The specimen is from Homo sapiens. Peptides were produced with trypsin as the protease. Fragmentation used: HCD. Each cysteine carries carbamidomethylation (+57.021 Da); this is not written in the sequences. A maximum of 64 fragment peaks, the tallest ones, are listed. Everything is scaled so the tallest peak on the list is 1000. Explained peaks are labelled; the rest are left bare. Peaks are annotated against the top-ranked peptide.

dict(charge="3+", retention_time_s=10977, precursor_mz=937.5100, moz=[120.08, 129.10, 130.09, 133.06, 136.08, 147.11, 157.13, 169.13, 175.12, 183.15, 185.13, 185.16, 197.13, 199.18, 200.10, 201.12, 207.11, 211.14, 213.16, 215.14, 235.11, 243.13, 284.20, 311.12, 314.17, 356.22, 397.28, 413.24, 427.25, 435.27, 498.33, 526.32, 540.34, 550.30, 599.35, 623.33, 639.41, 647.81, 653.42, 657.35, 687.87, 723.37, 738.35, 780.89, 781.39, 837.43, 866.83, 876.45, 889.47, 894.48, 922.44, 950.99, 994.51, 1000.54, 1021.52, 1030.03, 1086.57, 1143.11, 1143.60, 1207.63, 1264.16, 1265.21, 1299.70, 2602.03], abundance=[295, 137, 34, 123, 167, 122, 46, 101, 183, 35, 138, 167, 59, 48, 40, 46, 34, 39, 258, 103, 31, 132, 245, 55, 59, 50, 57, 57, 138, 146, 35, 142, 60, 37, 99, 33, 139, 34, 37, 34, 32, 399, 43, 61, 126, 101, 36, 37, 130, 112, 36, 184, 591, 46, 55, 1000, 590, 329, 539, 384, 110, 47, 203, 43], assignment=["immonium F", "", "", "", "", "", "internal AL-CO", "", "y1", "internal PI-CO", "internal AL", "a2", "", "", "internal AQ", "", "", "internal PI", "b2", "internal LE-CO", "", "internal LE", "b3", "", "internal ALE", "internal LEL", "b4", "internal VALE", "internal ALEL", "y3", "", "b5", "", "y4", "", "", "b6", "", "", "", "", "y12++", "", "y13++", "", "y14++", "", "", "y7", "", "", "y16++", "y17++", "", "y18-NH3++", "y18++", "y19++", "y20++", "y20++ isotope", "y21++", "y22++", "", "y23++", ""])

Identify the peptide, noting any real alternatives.
* LVALELLASNIIDAQNSRPIEDLFR (near certain, 99%)

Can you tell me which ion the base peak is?
The annotation at m/z 1030.03 is y18++, which stands for the last 18 residues (ASNIIDAQNSRPIEDLFR), charge 2+.

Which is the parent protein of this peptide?
Proline and serine-rich protein 1 (PROSER1, Q86XN7), residues 84 to 108.